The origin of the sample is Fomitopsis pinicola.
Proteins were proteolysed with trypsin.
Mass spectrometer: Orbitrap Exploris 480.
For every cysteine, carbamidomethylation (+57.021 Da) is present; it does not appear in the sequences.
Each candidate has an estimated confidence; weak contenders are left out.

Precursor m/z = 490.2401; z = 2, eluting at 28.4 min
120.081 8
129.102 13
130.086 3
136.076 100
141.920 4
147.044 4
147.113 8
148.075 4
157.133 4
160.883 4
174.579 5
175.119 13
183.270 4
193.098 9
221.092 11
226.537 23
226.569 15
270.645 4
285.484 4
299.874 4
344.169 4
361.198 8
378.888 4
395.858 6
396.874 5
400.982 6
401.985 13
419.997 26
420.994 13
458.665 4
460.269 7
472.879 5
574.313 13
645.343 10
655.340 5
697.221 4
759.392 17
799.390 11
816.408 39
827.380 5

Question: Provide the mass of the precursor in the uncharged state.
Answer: Using (m/z − 1.00728) × 2, the mass is 978.466 Da.

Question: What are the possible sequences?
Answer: YGNANVWR
Certainty: 0.99

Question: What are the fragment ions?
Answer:
imm(Y) 136.076
y1 175.119
a2 193.098
b2 221.092
y2-NH3 344.169
y2 361.198
y3 460.269
y4 574.313
y5 645.343
y6 759.392
y7-NH3 799.390
y7 816.408

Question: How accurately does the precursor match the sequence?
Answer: Error in ppm: -1.5 (calculated m/z 490.2409).